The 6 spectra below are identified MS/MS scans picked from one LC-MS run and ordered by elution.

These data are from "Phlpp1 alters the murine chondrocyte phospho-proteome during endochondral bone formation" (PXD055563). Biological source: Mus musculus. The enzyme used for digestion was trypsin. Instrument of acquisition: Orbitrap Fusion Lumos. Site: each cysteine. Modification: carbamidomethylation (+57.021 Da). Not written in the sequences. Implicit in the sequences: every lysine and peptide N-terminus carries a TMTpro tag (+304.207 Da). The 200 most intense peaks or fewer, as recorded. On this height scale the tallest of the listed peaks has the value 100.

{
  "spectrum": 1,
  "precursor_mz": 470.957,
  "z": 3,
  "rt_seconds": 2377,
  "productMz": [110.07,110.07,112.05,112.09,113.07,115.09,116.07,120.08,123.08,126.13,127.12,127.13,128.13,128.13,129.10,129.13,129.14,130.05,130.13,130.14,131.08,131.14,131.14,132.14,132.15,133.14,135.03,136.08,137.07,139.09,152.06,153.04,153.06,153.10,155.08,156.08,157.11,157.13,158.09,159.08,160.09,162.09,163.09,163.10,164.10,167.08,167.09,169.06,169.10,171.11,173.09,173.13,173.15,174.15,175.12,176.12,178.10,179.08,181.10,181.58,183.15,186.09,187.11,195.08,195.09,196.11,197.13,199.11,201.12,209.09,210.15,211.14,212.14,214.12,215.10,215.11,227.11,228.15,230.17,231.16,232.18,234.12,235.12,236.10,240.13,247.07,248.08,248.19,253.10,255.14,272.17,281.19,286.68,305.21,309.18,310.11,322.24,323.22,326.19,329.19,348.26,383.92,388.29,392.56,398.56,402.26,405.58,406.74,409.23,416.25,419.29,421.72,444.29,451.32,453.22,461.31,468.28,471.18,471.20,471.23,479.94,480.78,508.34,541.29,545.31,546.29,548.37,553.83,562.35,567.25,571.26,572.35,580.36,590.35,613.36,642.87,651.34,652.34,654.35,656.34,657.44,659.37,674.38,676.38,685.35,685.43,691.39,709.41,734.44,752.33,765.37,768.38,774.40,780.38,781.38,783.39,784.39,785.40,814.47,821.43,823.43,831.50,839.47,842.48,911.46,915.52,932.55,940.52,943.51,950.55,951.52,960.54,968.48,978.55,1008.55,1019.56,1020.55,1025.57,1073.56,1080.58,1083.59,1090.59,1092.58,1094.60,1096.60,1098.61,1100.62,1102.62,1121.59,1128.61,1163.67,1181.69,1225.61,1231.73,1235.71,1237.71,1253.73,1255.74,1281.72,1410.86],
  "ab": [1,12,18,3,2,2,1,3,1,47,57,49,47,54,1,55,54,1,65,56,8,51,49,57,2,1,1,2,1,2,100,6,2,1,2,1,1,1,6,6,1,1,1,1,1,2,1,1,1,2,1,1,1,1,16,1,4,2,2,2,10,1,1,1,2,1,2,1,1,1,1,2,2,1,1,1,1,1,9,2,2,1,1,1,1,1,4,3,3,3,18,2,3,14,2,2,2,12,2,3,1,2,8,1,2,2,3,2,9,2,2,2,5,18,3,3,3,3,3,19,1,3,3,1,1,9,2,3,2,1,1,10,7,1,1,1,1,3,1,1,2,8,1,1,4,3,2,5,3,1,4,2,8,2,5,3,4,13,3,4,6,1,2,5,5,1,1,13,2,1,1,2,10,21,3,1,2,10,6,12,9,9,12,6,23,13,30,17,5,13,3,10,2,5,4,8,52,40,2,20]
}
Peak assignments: 451.32 y(1) +K | 580.36 y(2) +E | 709.41 y(3) +E | 950.55 y(6) +AAV | 461.31 b(1) +R | 231.16 b(1)(2+) | 831.50 b(5) | 416.25 b(5)(2+) | 960.54 b(6) +E | 480.78 b(6)(2+) | 562.35 y(2)-H2O | 691.39 y(3)-H2O | 685.43 b(4)-NH3 | 814.47 b(5)-NH3 | 943.51 b(6)-NH3 | 932.55 a(6) | 1410.86 precursor | 112.09 Imm-R-NH3 | 305.21 intact tag | 126.13 reporter ion | 127.12 reporter ion | 127.13 reporter ion | 128.13 reporter ion | 128.13 reporter ion | 129.13 reporter ion | 129.14 reporter ion | 130.13 reporter ion | 130.14 reporter ion | 131.14 reporter ion | 131.14 reporter ion | 132.14 reporter ion | 132.15 reporter ion | 133.14 reporter ion
Call: RAAVEEK [probable]
Cleavages seen: 4 of 6

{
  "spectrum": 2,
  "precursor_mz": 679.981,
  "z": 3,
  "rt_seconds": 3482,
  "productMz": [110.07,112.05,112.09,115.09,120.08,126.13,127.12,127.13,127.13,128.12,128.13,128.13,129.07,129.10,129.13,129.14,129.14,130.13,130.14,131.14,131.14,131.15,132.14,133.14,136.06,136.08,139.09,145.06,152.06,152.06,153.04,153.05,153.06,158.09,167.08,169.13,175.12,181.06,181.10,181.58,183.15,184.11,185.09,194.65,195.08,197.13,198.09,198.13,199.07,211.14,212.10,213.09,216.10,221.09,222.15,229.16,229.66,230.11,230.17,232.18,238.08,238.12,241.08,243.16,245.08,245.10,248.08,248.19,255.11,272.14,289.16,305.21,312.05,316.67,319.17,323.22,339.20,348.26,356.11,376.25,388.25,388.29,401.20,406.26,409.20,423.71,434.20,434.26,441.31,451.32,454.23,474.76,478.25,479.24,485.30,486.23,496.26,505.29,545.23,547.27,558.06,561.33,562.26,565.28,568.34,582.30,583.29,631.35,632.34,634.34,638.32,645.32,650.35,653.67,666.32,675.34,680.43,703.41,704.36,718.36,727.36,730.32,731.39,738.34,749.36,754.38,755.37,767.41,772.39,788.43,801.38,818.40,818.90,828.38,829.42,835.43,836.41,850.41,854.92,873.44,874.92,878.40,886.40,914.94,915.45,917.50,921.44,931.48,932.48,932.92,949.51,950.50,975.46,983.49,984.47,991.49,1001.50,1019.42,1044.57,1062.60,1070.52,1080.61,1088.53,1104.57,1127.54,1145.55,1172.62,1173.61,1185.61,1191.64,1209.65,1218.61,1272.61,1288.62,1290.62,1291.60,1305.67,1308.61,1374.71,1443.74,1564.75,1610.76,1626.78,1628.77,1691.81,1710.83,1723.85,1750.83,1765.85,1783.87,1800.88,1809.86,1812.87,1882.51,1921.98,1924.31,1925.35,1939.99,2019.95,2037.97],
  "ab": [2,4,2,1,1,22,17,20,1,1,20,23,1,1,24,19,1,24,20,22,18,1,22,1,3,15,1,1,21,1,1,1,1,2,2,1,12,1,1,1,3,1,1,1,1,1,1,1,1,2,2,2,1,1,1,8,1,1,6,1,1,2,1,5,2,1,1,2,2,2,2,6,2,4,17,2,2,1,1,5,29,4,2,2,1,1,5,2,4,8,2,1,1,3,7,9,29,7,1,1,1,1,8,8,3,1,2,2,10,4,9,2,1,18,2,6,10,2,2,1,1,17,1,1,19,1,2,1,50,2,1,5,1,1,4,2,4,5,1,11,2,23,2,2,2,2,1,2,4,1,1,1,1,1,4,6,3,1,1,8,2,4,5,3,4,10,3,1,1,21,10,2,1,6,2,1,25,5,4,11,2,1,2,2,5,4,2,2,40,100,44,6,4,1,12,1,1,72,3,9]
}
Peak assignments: 175.12 y(1) +R | 319.17 y(3) +GS | 434.20 y(4) +D | 562.26 y(5) +Q | 675.34 y(6) +L | 772.39 y(7) +P | 873.44 y(8) +T | 1001.50 y(9) +Q | 1088.53 y(10) +S | 1145.55 y(11) +G | 1308.61 y(12) +Y | 486.23 b(1) +T(+79.97) | 730.32 b(3) +PM(+15.99) | 158.09 y(1)-NH3 | 545.23 y(5)-NH3 | 754.38 y(7)-H2O | 755.37 y(7)-NH3 | 983.49 y(9)-H2O | 984.47 y(9)-NH3 | 1070.52 y(10)-H2O | 1127.54 y(11)-H2O | 1290.62 y(12)-H2O | 485.30 b(2)-H3PO4 | 632.34 b(3)-H3PO4 | 666.32 b(3)-CH4SO | 886.40 b(5)-CH4SO | 1019.42 b(6)-H2O | 1765.85 b(14)-H3PO4 | 339.20 internal-PLQ | 454.23 internal-PLQD | 112.09 Imm-R-NH3 | 136.08 Imm-Y | 305.21 intact tag | 126.13 reporter ion | 127.12 reporter ion | 127.13 reporter ion | 127.13 reporter ion | 128.12 reporter ion | 128.13 reporter ion | 128.13 reporter ion | 129.13 reporter ion | 129.14 reporter ion | 129.14 reporter ion | 130.13 reporter ion | 130.14 reporter ion | 131.14 reporter ion | 131.14 reporter ion | 131.15 reporter ion | 132.14 reporter ion | 133.14 reporter ion
Call: T(+79.97)PM(+15.99)YGSQTPLQDGSR [confident]
Cleavages seen: 12 of 14
Species: Mus musculus

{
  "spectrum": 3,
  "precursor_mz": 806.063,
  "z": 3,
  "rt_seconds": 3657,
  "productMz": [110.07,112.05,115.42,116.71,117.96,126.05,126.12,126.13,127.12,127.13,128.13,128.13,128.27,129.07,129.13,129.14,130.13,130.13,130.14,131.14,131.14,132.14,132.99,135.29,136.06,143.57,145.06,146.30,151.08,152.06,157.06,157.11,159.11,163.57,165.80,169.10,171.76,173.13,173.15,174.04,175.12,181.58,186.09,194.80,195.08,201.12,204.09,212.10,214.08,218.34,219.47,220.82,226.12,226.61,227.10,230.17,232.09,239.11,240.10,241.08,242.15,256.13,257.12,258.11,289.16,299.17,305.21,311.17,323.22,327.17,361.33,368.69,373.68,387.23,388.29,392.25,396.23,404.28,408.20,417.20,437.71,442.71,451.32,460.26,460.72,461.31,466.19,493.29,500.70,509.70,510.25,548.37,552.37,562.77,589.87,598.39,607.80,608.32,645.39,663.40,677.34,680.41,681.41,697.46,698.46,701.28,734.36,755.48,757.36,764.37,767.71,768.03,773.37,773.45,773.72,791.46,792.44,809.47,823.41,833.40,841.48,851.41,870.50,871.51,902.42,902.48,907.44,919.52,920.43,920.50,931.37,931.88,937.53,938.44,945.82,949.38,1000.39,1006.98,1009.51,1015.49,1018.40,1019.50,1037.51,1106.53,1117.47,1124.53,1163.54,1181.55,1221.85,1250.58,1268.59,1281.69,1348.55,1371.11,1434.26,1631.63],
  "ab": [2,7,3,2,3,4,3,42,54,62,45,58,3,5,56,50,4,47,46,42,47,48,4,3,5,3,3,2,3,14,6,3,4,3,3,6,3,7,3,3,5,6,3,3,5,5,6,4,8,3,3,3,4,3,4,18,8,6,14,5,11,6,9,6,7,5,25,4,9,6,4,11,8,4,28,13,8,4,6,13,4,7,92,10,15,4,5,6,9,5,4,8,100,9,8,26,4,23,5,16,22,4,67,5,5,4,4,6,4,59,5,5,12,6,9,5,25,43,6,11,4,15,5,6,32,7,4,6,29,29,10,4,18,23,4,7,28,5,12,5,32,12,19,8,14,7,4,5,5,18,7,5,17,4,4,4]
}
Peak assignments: 451.32 y(1) +K | 552.37 y(2) +T | 681.41 y(3) +E | 809.47 y(4) +Q | 937.53 y(5) +Q | 1281.69 y(9) | 392.25 b(1) +S | 493.29 b(2) +T | 608.32 b(3) +D | 949.38 b(6) +S(+79.97)SS | 663.40 y(3)-H2O | 791.46 y(4)-H2O | 792.44 y(4)-NH3 | 396.23 y(4)-H2O(2+) | 919.52 y(5)-H2O | 920.50 y(5)-NH3 | 460.26 y(5)-H2O(2+) | 677.34 b(4)-H3PO4 | 764.37 b(5)-H3PO4 | 851.41 b(6)-H3PO4 | 931.37 b(6)-H2O | 938.44 b(7)-H3PO4 | 1018.40 b(7)-H2O | 1037.51 b(8)-H3PO4 | 1117.47 b(8)-H2O | 1124.53 b(9)-H3PO4 | 1181.55 b(10)-H3PO4 | 1268.59 b(11)-H3PO4 | 1348.55 b(11)-H2O | 145.06 internal-SG | 173.13 internal-SL-CO | 201.12 internal-SL | 214.08 internal-SGS-H2O | 232.09 internal-SGS | 240.10 internal-QE-H2O | 242.15 internal-LQ | 257.12 internal-QQ | 258.11 internal-QE | 305.21 intact tag | 126.12 reporter ion | 126.13 reporter ion | 127.12 reporter ion | 127.13 reporter ion | 128.13 reporter ion | 128.13 reporter ion | 129.13 reporter ion | 129.14 reporter ion | 130.13 reporter ion | 130.13 reporter ion | 130.14 reporter ion | 131.14 reporter ion | 131.14 reporter ion | 132.14 reporter ion
Call: STDS(+79.97)SSSVSGSLQQETK [probable]; STDSS(+79.97)SSVSGSLQQETK [unlikely]
The site of the modification is ambiguous.
Cleavages seen: 10 of 16
Species: Mus musculus

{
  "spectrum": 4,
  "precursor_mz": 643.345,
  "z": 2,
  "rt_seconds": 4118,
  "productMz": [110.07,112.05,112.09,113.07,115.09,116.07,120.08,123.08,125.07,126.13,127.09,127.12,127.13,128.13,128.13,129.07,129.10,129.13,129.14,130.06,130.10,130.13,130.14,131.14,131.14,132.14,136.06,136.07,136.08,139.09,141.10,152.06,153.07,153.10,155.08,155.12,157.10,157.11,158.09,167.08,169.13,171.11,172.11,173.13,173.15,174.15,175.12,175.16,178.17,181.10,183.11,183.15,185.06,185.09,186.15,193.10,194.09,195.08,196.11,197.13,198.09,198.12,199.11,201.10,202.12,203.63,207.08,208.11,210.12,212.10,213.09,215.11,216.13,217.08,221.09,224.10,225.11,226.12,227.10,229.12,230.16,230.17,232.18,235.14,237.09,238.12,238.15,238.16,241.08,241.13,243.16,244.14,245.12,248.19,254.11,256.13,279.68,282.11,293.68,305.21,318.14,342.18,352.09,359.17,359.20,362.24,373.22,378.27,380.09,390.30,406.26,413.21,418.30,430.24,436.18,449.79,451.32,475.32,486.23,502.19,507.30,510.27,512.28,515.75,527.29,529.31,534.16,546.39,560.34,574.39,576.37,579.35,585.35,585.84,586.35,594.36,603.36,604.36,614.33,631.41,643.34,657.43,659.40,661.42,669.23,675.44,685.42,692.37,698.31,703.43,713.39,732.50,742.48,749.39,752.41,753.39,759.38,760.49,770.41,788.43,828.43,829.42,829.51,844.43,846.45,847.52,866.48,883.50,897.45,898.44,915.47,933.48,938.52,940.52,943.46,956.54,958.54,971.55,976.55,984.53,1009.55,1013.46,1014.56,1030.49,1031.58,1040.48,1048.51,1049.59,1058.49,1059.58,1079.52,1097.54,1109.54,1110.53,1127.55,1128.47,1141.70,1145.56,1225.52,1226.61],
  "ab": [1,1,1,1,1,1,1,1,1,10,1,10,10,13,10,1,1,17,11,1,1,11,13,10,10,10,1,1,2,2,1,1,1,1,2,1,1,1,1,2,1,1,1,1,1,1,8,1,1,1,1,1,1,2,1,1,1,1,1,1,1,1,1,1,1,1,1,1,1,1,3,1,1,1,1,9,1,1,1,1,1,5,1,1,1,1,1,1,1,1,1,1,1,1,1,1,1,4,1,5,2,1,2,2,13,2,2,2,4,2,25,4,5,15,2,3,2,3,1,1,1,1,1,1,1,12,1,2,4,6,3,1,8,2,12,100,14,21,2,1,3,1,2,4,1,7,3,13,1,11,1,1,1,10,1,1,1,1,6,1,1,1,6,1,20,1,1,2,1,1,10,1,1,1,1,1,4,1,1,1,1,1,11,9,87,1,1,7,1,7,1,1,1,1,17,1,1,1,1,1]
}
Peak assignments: 175.12 y(1) +R | 359.20 y(3) +PS | 418.30 b(1) +L | 475.32 b(2) +G | 574.39 b(3) +V | 661.42 b(4) +S | 760.49 b(5) +V | 157.11 y(1)-H2O | 158.09 y(1)-NH3 | 244.14 y(2)-H2O | 245.12 y(2)-NH3 | 342.18 y(3)-NH3 | 527.29 y(5)-H3PO4 | 614.33 y(6)-H3PO4 | 713.39 y(7)-H3PO4 | 770.41 y(8)-H3PO4 | 742.48 b(5)-H2O | 829.51 b(6)-H3PO4 | 390.30 a(1) | 546.39 a(3) | 732.50 a(5) | 594.36 precursor-H3PO4(2+) | 643.34 precursor(2+) | 352.09 internal-S(+79.97)PS | 112.09 Imm-R-NH3 | 305.21 intact tag | 126.13 reporter ion | 127.12 reporter ion | 127.13 reporter ion | 128.13 reporter ion | 128.13 reporter ion | 129.13 reporter ion | 129.14 reporter ion | 130.13 reporter ion | 130.14 reporter ion | 131.14 reporter ion | 131.14 reporter ion | 132.14 reporter ion
Call: LGVSVS(+79.97)PSR [confident]
Cleavages seen: 7 of 8
Species: Mus musculus

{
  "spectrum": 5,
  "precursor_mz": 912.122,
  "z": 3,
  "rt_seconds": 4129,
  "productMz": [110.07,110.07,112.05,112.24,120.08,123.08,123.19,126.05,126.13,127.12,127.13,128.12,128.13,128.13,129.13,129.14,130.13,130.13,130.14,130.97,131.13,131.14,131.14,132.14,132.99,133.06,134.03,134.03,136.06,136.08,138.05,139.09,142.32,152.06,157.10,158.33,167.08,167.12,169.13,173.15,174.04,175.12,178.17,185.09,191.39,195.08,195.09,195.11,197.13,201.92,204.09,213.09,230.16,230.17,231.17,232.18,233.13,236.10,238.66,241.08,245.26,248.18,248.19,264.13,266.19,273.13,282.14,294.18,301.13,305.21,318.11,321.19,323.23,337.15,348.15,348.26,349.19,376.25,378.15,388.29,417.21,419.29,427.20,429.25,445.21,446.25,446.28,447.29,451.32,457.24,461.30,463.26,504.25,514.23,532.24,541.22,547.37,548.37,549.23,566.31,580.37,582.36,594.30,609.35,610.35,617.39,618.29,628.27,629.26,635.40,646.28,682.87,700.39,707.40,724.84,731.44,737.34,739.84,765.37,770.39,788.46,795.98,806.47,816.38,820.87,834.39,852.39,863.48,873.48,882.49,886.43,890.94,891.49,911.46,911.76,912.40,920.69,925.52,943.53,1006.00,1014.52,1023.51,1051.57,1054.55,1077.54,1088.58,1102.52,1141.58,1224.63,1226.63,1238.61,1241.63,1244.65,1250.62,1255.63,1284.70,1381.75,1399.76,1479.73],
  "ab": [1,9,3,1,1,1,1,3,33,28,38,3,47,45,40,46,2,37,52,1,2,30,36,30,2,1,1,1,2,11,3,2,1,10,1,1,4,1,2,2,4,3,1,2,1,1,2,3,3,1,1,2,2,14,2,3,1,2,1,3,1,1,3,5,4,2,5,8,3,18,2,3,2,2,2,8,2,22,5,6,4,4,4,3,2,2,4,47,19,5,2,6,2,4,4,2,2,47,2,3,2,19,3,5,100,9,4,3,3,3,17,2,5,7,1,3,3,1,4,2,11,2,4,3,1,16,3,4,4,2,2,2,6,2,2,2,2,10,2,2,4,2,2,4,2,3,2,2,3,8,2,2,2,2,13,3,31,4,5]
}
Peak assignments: 451.32 y(1) +K | 548.37 y(2) +P | 886.43 y(5) +GNS(+79.97) | 1479.73 y(10) | 376.25 b(1) +A | 447.29 b(2) +A | 610.35 b(3) +Y | 707.40 b(4) +P | 891.49 b(6) +PS | 1054.55 b(7) +Y | 1141.58 b(8) +S | 1255.63 b(9) +N | 617.39 y(3)-H3PO4 | 349.19 y(3)-H2O(2+) | 731.44 y(4)-H3PO4 | 788.46 y(5)-H3PO4 | 925.52 y(6)-H3PO4 | 463.26 y(6)-H3PO4(2+) | 1088.58 y(7)-H3PO4 | 1284.70 y(9)-H3PO4 | 1381.75 y(10)-H3PO4 | 873.48 b(6)-H2O | 1238.61 b(9)-NH3 | 348.26 a(1) | 419.29 a(2) | 582.36 a(3) | 157.10 internal-PS-CO | 167.08 internal-PS-H2O | 167.12 internal-PP-CO | 169.13 internal-PV-CO | 185.09 internal-PS | 195.09 internal-HG | 195.11 internal-PP | 197.13 internal-PV | 264.13 internal-PPS-H2O | 273.13 internal-YH-CO | 282.14 internal-PPS | 294.18 internal-PPV | 301.13 internal-YH | 348.15 internal-PSY | 445.21 internal-YPPS | 457.24 internal-PPVY | 532.24 internal-PPSYS | 549.23 internal-PSYSN | 594.30 internal-PPVYH | 646.28 internal-PPSYSN | 110.07 Imm-H | 136.08 Imm-Y | 305.21 intact tag | 126.13 reporter ion | 127.12 reporter ion | 127.13 reporter ion | 128.12 reporter ion | 128.13 reporter ion | 128.13 reporter ion | 129.13 reporter ion | 129.14 reporter ion | 130.13 reporter ion | 130.13 reporter ion | 130.14 reporter ion | 131.13 reporter ion | 131.14 reporter ion | 131.14 reporter ion | 132.14 reporter ion
Call: AAYPPSYSNPPVYHGNS(+79.97)PK [confident]
Cleavages seen: 11 of 18
Species: Mus musculus

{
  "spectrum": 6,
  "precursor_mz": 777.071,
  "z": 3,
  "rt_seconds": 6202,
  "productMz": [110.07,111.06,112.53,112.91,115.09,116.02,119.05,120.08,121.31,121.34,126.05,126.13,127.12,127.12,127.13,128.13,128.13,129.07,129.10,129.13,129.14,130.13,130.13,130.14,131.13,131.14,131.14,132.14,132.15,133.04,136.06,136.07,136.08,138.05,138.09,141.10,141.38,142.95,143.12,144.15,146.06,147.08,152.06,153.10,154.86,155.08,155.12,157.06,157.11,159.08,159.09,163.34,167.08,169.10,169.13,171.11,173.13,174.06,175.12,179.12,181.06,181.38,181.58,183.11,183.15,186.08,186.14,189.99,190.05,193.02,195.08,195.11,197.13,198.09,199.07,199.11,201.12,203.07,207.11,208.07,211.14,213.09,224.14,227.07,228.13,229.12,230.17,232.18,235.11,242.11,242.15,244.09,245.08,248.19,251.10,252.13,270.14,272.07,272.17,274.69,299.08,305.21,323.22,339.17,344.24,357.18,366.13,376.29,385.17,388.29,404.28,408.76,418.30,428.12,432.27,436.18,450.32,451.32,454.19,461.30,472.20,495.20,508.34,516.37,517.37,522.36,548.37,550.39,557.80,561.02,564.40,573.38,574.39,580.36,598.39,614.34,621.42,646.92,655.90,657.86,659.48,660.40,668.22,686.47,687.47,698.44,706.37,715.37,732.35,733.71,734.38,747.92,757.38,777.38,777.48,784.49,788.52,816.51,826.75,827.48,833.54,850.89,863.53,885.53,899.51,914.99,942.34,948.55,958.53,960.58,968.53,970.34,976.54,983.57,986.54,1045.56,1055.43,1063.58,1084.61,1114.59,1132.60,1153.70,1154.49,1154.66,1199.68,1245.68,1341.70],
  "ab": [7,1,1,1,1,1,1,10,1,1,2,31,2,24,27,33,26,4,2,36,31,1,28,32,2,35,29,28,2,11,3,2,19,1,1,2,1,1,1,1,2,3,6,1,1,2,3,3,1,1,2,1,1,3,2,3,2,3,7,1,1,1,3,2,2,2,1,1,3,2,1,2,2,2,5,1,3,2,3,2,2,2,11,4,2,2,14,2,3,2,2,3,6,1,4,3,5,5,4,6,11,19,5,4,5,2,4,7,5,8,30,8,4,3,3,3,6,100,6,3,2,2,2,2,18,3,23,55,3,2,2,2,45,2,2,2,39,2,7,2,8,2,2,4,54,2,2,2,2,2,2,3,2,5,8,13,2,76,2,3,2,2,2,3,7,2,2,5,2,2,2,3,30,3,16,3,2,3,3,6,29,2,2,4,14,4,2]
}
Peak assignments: 451.32 y(1) +K | 550.39 y(2) +V | 621.42 y(3) +A | 784.49 y(4) +Y | 899.51 y(5) +D | 986.54 y(6) +S | 404.28 b(1) +V | 517.37 b(2) +I | 574.39 b(3) +G | 687.47 b(4) +I | 816.51 b(5) +E | 976.54 b(6) +C | 1063.58 b(7) +S | 968.53 y(6)-H2O | 958.53 b(6)-H2O | 1045.56 b(7)-H2O | 1132.60 b(8)-H3PO4 | 1245.68 b(9)-H3PO4 | 376.29 a(1) | 659.48 a(4) | 788.52 a(5) | 948.55 a(6) | 143.12 internal-IG-CO | 171.11 internal-IG | 173.13 internal-IS-CO | 183.11 internal-IS-H2O | 201.12 internal-IS | 203.07 internal-SD | 207.11 internal-YA-CO | 235.11 internal-YA | 366.13 internal-SDY | 133.04 Imm-C(cam) | 136.08 Imm-Y | 305.21 intact tag | 126.13 reporter ion | 127.12 reporter ion | 127.12 reporter ion | 127.13 reporter ion | 128.13 reporter ion | 128.13 reporter ion | 129.13 reporter ion | 129.14 reporter ion | 130.13 reporter ion | 130.13 reporter ion | 130.14 reporter ion | 131.13 reporter ion | 131.14 reporter ion | 131.14 reporter ion | 132.14 reporter ion | 132.15 reporter ion
Call: VIGIECSS(+79.97)ISDYAVK [probable]; VIGIECS(+79.97)SISDYAVK [unlikely]
The site of the modification is ambiguous.
Cleavages seen: 13 of 14
Species: Mus musculus